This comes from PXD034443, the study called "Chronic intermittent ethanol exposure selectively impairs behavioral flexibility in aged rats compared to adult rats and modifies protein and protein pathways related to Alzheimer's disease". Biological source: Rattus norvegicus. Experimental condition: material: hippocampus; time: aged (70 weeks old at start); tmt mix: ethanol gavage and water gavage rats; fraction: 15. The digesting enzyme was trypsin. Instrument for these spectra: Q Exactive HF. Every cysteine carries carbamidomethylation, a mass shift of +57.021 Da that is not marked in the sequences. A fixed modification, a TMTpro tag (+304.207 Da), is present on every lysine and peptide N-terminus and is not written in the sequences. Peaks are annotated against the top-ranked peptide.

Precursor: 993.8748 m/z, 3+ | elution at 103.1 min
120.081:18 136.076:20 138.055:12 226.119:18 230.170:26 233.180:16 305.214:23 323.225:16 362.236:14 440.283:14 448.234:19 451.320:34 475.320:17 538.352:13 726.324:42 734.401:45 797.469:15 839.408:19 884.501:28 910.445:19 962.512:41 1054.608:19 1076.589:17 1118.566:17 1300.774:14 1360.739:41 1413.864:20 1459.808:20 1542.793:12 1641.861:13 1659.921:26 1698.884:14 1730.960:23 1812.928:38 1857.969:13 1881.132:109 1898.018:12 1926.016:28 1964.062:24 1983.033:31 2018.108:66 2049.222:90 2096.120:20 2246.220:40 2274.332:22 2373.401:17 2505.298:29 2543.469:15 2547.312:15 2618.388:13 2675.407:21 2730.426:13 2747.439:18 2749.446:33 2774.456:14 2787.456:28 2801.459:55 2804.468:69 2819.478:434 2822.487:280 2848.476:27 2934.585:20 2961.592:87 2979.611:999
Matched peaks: no assignments
Proposed peptide: none found
Observed mass: 2978.603 Da